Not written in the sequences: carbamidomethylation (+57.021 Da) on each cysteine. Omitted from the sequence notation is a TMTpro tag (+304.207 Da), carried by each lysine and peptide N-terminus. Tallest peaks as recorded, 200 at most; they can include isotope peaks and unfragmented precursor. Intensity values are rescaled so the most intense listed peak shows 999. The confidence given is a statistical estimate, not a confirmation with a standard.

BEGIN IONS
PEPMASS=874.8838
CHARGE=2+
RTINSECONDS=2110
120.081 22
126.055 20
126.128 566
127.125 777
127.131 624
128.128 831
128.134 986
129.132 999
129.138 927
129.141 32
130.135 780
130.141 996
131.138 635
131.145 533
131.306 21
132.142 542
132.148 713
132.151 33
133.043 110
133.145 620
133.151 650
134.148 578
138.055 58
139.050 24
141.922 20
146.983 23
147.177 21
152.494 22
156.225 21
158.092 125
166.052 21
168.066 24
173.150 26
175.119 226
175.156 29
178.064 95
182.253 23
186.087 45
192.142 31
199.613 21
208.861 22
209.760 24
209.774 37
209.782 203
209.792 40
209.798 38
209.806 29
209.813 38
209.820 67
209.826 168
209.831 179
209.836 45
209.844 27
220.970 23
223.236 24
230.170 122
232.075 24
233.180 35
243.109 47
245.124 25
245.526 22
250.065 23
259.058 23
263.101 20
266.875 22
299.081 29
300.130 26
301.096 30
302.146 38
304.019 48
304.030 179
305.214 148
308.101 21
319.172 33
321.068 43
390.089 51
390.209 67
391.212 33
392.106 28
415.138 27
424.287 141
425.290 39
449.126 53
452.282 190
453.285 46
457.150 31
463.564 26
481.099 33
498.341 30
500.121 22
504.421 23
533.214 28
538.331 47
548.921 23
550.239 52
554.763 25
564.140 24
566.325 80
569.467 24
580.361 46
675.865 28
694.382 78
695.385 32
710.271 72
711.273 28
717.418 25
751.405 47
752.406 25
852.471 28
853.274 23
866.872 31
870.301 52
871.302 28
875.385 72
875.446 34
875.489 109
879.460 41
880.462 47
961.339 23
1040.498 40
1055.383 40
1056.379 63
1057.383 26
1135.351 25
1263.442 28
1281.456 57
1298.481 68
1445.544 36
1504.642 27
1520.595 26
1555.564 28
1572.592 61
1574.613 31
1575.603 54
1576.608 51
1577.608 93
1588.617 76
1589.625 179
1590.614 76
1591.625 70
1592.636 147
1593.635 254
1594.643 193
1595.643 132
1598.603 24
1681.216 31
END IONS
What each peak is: 129.132 reporter ion, 130.141 reporter ion, 128.134 reporter ion, 129.138 reporter ion, 128.128 reporter ion, 130.135 reporter ion, 127.125 reporter ion, 132.148 reporter ion, 133.151 reporter ion, 131.138 reporter ion, 127.131 reporter ion, 133.145 reporter ion, 134.148 reporter ion, 126.128 reporter ion, 132.142 reporter ion, 131.145 reporter ion, 175.119 y1, 452.282 b1, 305.214 whole tag, 424.287 a1, 158.092 y1-NH3, 133.043 Imm-C(cam), 566.325 b2, 694.382 b3, 710.271 y6, 390.209 y4, 449.126 int(QCC), 870.301 y7, 550.239 y5, 538.331 a2, 751.405 b4, 880.462 b5 13C, 453.285 b1 13C, 879.460 b5, 1055.383 y9, 425.290 a1 13C, 302.146 y3-NH3, 132.151 reporter ion, 391.212 y4 13C, 319.172 y3, 481.099 int(CCC), 695.385 b3 13C, 129.141 reporter ion, 392.106 int(CCA), 533.214 y5-NH3, 871.302 y7 13C, 711.273 y6 13C, 300.130 int(NQG), 245.124 y2-NH3, 752.406 b4 13C, 853.274 y7-NH3, 120.081 Imm-F
Assignment: FNQGQCCCAGSR 0.99
Modifications: only the fixed ones
Formula: C62[13C]7H110N22[15N]2O23S3
Calculated monoisotopic mass: 1747.7513 Da
Precursor mass error: +1.0 ppm
Cleavages seen: 10 of 11
Protein match: Aldehyde dehydrogenase, mitochondrial (Aldh2, P11884)
Species: Rattus norvegicus
Cleavage: one end was not made by the enzyme
Stretches of unproven order: G10-S11

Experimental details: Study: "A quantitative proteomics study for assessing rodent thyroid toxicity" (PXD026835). Sample: Rattus norvegicus. Sample details: strain: Wistar (RjHan:WI), male; material: liver; fraction: 2. Proteins were digested with trypsin. The peptide ions were fragmented by HCD; the mass spectrometer was Q Exactive HF.